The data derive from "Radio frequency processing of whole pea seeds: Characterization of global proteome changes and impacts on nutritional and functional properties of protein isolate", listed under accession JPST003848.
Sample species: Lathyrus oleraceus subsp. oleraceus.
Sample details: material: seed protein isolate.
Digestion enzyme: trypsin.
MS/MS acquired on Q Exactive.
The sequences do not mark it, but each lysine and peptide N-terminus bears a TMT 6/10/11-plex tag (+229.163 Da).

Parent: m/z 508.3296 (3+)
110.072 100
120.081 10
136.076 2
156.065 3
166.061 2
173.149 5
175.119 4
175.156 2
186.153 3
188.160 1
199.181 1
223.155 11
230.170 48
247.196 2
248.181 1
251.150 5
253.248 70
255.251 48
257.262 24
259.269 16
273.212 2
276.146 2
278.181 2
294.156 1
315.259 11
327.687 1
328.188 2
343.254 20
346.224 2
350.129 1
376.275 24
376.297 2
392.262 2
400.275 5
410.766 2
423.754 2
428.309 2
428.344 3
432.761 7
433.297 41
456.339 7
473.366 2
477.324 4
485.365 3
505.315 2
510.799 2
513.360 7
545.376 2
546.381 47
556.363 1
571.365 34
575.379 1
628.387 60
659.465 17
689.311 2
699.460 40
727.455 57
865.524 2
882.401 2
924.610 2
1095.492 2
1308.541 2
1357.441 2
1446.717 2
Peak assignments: 376.275 [y1 +K], 433.297 [y2 +G], 546.381 [y3 +I], 659.465 [y4 +L], 343.254 [b1 +L], 456.339 [b2 +I], 571.365 [b3 +D], 628.387 [b4 +G], 727.455 [b5 +V], 432.761 [b6^2 +H], 423.754 [b6-H2O^2], 315.259 [a1], 428.344 [a2], 699.460 [a5], 223.155 [internal-HL-CO], 251.150 [internal-HL], 294.156 [internal-GVH], 110.072 [imm(H)], 230.170 [tag ion]
Candidate: LIDGVHLIGK
Confidence in the match: 0.99
Formula: C65[13C]8H125N15[15N]2O17
Mass error: +1.4 ppm
Intensity explained: 68%
Bonds covered: 9 of 9
Source protein: Enhancer of mRNA-decapping protein 4 WD40 repeat region domain-containing protein (KIW84_014712, A0A9D5BND3)
Residues: 378-387
Protein's organism: Pisum sativum
Precursor neutral mass: 1521.967 Da